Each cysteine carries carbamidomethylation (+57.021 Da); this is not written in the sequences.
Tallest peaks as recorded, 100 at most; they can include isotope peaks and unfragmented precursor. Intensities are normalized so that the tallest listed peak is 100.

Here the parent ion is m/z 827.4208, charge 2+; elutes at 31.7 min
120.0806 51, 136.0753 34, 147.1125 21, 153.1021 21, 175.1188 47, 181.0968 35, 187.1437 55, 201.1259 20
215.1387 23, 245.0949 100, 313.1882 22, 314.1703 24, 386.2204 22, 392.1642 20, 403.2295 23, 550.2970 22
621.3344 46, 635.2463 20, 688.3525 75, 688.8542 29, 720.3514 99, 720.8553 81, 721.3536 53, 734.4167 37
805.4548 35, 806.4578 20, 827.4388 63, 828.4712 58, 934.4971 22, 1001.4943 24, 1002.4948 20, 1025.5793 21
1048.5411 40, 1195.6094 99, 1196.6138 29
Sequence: TLPM[Oxidation]FNEALAFVER (confidence 99%)
Mods: oxidation on M4
Formula: C75H116N18O22S
Calculated monoisotopic mass: 1652.8232 Da
Precursor error: +2.3 ppm
Backbone bonds with an ion: 10 of 13
Stretches of unproven order: T1-L2, P3-M4, V12-E13
Peak labels:
* 120.0806 = imm. F
* 175.1188 = y1
* 187.1437 = a2
* 215.1387 = b2
* 245.0949 = int PM[Oxidation]
* 314.1703 = int EAL
* 392.1642 = int PM[Oxidation]F
* 403.2295 = y3
* 550.2970 = y4
* 621.3344 = y5
* 635.2463 = int PM[Oxidation]FNE
* 734.4167 = y6
* 805.4548 = y7
* 806.4578 = y7 13C
* 934.4971 = y8
* 1048.5411 = y9
* 1195.6094 = y10
* 1196.6138 = y10 13C

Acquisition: Experimental condition: material: biological traces on historical clothing; extract: SDS-PAGE single band, trypsin digest. Protease for the digest: trypsin. For these measurements the instrument was Orbitrap Astral.